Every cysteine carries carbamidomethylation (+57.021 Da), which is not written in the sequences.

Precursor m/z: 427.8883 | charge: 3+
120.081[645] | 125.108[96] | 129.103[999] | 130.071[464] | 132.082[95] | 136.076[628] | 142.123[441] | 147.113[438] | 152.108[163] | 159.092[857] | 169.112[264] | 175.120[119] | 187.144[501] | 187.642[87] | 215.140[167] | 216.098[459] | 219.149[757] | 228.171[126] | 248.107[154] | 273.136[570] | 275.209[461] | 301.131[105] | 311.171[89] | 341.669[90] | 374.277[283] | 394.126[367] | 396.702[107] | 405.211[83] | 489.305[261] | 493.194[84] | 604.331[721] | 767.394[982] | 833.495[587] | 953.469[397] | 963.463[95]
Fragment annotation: 147.113 y_1, 275.209 y_2, 374.277 y_3, 187.642 y_3²⁺, 489.305 y_4, 604.331 y_5, 767.394 y_6, 953.469 y_7, 215.140 b_2, 129.103 y_1-H2O, 311.171 b_3-H2O, 187.144 a_2, 216.098 internal TN, 228.171 internal VK, 273.136 internal NW-CO, 301.131 internal NW, 394.126 internal YDD, 493.194 internal YDDV, 136.076 immonium Y, 159.092 immonium W
Suggested sequence: LTNWYDDVKK
Probability correct: 99%
Modifications: none
Calculated mass: 1280.6401 Da
Cleavages seen: 8 of 9
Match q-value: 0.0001
Organism: Brucella abortus
Observed mass: 1280.643 Da

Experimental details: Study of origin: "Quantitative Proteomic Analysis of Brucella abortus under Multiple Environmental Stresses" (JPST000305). The biological material was derived from Brucella abortus. The peptides result from digestion with trypsin. Spectra were acquired on Q Exactive.